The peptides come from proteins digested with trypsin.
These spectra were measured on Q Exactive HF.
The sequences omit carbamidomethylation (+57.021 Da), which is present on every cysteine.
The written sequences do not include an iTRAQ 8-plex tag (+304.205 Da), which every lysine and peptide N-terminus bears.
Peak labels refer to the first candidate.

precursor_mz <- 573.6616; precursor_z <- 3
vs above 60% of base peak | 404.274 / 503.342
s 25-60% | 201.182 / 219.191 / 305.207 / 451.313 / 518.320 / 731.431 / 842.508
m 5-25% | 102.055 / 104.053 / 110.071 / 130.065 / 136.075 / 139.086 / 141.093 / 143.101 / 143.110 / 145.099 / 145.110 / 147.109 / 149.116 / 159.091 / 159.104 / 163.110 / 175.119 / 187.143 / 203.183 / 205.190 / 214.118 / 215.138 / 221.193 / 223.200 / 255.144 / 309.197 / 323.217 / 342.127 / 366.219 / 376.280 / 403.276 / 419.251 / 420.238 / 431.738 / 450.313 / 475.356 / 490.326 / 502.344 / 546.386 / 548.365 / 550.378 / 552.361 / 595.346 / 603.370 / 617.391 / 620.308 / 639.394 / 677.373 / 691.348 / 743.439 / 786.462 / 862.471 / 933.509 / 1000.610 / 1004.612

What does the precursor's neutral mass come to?
It is 1717.963 Da, since (m/z − 1.00728) × 3 gives that value.

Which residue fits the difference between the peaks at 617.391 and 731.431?
A residue mass of 114.043, that of asparagine (N), matches the observed gap of 114.040.

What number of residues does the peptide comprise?
Peptide length = 10 residues.

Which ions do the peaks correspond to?
imm. M = 104.053; b1 = 419.251; y1 = 451.313; a2 = 490.326; b2 = 518.320; y2 = 552.361; b3 = 617.391; y3 = 639.394; b4 = 731.431; y4 = 786.462; b5 = 862.471; b6 = 933.509

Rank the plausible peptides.
NVVNMAFSTK (very strong, 99%)

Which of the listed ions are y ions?
y1, y2, y3 and y4.

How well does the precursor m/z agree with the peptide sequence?
Calculation gives m/z 573.6622, hence an error of -1.0 ppm.

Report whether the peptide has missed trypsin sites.
It has none.

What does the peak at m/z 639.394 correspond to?
m/z 639.394 represents y3, namely the last 3 residues (STK), charge 1+.